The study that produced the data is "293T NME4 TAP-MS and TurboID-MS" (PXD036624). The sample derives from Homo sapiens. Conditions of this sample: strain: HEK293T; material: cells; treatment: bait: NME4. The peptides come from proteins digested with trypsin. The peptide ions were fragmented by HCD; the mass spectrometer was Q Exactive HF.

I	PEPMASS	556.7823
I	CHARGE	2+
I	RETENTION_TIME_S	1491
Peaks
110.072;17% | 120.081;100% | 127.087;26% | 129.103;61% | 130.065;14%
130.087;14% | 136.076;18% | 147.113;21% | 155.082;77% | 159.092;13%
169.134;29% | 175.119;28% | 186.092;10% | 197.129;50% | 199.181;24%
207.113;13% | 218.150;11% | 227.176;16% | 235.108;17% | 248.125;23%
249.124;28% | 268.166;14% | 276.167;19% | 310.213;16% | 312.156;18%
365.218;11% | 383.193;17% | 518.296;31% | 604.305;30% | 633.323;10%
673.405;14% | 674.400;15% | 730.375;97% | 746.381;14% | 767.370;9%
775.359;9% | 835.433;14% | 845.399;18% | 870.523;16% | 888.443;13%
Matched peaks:
y1: 175.119
y2: 276.167
y4: 518.296
y5: 633.323
y6: 730.375
y7: 845.399
b2: 155.082
b3: 268.166
b4: 383.193
a2: 127.087
Putative peptide: [Delta:H(2)C(2)]-AGLDPDLETR
Match confidence: 85%
Mods: an acetaldehyde adduct on the N-terminus | Precursor mass error: -0.8 ppm | Cleavages seen: 7 of 9 | Observed mass: 1111.550 Da | Order not fixed by the main ion series: A1-G2, L7-E8